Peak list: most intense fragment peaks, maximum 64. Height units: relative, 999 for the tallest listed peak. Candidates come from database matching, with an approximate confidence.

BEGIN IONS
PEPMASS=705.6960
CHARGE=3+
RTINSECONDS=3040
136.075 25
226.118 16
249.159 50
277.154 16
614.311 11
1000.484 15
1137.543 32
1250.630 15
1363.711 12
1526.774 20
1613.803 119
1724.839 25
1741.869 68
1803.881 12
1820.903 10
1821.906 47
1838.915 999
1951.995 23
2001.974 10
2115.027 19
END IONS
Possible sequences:
  YLPQSYLIHEHMVITDR: firm, 99%
Mods: none
Molecular formula: C96H147N25O27S
Calculated mass: 2114.0619 Da
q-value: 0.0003
Protein match: Integral membrane protein 2B (ITM2B, Q3T0P7)
Protein positions: 192-208
Protein's organism: Bos taurus
Residues the ladder does not order: E10-R17
Marked peaks: 1000.484 (y8); 1137.543 (y9); 1250.630 (y10); 1363.711 (y11); 1526.774 (y12); 1613.803 (y13); 1741.869 (y14); 1838.915 (y15); 1951.995 (y16); 277.154 (b2); 1724.839 (y14-NH3); 1820.903 (y15-H2O); 249.159 (a2); 226.118 (int(PQ)); 136.075 (Imm-Y)

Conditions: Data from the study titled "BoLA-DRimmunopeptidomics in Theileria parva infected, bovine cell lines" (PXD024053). Origin (species): Bos taurus. The spectra come from peptides that were not subjected to protease digestion.